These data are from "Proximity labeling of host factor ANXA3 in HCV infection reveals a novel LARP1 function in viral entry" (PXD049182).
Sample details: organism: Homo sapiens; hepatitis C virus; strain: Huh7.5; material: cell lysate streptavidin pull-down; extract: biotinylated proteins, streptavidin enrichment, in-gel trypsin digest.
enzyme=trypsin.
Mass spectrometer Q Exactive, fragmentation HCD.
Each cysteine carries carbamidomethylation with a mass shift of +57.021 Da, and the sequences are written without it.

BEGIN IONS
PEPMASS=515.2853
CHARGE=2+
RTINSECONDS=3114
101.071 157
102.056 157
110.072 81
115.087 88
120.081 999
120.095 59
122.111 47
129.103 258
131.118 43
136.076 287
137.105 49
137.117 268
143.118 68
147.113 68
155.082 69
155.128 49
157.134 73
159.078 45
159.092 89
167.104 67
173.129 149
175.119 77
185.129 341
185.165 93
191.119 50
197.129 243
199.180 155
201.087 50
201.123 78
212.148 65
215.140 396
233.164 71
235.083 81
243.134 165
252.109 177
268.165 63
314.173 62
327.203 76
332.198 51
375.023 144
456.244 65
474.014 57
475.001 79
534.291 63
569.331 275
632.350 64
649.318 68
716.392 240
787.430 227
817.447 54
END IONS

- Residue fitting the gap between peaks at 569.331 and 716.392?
  The distance between the peaks is 147.061, which fits the residue mass of phenylalanine (F), 147.068.

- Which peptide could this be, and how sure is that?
  ELAFLEAAR[+10.0083]
Certainty: 99%
Alternatives: none

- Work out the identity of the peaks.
  immonium F 120.081; a2 215.140; y1 185.129; y5 569.331; y6 716.392; y7 787.430; b2 243.134; a1 102.056; y3 327.203; y4 456.244; b3 314.173; LAF internal 332.198; EA internal 201.087

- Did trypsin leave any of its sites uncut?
  No, none.

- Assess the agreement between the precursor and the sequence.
  The theoretical value, m/z 515.2838, yields a relative error of +2.9 ppm.